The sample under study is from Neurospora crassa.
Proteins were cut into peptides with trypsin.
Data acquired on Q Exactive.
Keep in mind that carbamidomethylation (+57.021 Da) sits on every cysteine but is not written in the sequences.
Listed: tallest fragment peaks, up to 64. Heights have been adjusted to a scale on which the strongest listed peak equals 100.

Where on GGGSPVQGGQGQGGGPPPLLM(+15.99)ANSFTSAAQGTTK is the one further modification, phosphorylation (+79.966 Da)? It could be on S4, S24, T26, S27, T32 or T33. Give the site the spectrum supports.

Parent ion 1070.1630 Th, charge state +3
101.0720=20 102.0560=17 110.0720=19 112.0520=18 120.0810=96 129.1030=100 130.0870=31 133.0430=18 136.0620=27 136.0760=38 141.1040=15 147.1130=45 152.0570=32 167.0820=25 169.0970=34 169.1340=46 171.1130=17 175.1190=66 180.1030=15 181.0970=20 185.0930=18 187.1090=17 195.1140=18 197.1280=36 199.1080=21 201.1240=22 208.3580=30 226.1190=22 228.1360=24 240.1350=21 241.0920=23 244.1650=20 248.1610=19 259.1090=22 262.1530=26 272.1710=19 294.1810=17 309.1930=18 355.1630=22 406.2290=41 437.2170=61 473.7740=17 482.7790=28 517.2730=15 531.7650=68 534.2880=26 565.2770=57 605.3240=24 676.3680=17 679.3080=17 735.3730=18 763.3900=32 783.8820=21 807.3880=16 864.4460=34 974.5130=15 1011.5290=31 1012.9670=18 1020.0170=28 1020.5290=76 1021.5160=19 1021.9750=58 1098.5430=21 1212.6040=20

S4 is the site: GGGS(+79.97)PVQGGQGQGGGPPPLLM(+15.99)ANSFTSAAQGTTK. The modification must be on S4, not on S24, to fit y19^2 at 974.5130, y11 at 1098.5430 and y12 at 1212.6040. With the modification on S4 there is a fit to y9 at 864.4460, y10 at 1011.5290 and y11 at 1098.5430; with it on T26 there is not. y8 at 763.3900, y9 at 864.4460 and y10 at 1011.5290 can be explained by S4 but not by S27.

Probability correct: 99%
Labelled peaks:
129.10 y1-H2O
120.08 immonium F
437.22 b6-H3PO4
565.28 b7-H3PO4
147.11 y1
406.23 y4
864.45 y9
763.39 y8
130.09 y1-NH3
1011.53 y10
534.29 y5
605.32 y6
241.09 b4-H3PO4
1098.54 y11
1212.60 y12
101.07 immonium Q
248.16 y2
679.31 b9-H3PO4
676.37 y7
807.39 b10-H3PO4
974.51 y19^2